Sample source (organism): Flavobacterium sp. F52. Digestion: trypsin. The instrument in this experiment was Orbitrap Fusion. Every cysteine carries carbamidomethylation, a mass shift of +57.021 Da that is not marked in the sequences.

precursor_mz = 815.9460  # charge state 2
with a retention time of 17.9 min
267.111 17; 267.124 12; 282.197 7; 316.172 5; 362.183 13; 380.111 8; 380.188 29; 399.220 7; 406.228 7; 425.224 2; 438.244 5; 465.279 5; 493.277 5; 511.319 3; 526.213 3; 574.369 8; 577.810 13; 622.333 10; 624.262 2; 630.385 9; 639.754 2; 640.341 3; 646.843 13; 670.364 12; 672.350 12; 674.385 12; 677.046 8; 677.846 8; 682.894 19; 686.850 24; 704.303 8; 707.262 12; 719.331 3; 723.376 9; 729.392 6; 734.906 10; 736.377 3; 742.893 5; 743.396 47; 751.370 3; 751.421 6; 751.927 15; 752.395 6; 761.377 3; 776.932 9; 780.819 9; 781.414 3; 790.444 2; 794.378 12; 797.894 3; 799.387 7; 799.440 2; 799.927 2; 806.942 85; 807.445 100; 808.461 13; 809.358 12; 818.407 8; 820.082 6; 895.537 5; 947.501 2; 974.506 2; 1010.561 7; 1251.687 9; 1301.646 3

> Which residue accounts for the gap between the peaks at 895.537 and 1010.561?
The residue mass of aspartate (D) is 115.027, which matches the gap of 115.024.

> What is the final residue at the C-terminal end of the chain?
Lysine, K.

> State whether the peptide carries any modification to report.
No, there is none to report.

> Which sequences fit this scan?
* EHLLQDHGKLEAIK - 0.99

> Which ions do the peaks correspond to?
mz,ion
267.11,b_2
362.18,b_3-18
380.19,b_3
465.28,a_4
493.28,b_4
577.81,b_10-17^2
674.39,y_12-17^2
677.85,b_12-17^2
682.89,y_12^2
719.33,b_6-17
742.89,b_13^2
751.42,y_13^2
806.94,parent-18^2
807.45,parent-17^2
895.54,y_8
1010.56,y_9
1251.69,y_11

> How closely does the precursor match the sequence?
Calculated m/z: 815.9492; error: -3.9 ppm.

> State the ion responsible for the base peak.
At m/z 807.445 the ion is parent-17^2, which denotes the whole peptide after loss of ammonia.